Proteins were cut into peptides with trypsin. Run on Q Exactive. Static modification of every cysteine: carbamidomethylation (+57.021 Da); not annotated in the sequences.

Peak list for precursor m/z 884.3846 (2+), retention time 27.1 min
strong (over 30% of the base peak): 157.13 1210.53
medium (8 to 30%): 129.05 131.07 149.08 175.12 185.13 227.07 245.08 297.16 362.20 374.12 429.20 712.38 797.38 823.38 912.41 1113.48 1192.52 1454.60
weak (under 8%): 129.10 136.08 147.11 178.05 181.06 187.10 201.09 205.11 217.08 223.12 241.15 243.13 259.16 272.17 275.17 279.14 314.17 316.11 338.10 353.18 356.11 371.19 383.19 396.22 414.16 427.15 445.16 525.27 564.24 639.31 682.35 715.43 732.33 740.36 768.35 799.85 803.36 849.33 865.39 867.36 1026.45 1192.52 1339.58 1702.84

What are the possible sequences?
AIEDEPSNDGTNYSQK, firm, 99%

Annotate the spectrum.
y1-H2O+ at 129.10, immonium Y at 136.08, y1+ at 147.11, a2+ at 157.13, b2+ at 185.13, int ED-CO at 217.08, int ED-H2O at 227.07, int IE at 243.13, int ED at 245.08, y2+ at 275.17, b3+ at 314.17, int EDE-H2O at 356.11, y3+ at 362.20, int EDE at 374.12, int PSND at 414.16, b4+ at 429.20, y4+ at 525.27, y5+ at 639.31, y6+ at 740.36, y7+ at 797.38, y8+ at 912.41, y9+ at 1026.45, y10+ at 1113.48, y11-H2O+ at 1192.52, y11+ at 1210.53, y12+ at 1339.58, y13+ at 1454.60

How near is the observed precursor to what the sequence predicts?
The mass error is -2.7 ppm, as the calculated m/z is 884.3870.

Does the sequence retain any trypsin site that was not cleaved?
None.

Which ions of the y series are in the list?
y1, y2, y3, y4, y5, y6, y7, y8, y9, y10, y11, y12 and y13.